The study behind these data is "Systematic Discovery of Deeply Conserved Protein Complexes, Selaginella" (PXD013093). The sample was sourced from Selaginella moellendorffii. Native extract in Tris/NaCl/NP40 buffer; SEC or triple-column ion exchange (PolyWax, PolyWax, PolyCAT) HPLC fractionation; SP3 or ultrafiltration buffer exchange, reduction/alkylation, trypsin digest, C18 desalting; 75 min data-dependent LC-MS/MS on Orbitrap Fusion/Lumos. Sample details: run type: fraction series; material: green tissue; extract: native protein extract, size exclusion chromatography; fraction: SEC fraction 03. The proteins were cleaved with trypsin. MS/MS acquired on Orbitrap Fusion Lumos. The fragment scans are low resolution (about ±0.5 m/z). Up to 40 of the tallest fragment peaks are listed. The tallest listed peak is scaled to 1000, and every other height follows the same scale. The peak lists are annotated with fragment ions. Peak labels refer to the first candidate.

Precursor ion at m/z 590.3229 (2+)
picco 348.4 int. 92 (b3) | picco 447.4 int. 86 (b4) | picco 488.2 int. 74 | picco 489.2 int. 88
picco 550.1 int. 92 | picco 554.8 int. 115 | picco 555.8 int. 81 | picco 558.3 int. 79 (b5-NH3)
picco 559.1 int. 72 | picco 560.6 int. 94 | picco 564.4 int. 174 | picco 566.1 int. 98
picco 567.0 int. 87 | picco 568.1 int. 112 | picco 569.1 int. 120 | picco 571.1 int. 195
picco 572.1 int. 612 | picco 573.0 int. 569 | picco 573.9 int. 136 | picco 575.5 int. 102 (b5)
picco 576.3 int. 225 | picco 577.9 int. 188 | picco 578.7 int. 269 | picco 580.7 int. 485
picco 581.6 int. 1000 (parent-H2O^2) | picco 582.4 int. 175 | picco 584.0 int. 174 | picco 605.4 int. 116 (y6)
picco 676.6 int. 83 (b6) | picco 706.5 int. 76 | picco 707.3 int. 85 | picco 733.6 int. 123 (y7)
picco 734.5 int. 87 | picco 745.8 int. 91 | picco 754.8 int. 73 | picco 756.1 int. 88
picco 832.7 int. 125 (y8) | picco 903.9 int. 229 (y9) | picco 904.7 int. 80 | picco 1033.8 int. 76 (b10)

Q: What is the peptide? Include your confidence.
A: LYAVQTSQAAK, 99%

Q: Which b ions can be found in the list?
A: b3, b4, b5, b6 and b10.

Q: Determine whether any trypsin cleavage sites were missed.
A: Zero missed sites.

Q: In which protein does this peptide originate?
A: RNA helicase (SELMODRAFT_30997, D8TA85), residues 244 to 254; it is shared, with other genes numbering 1.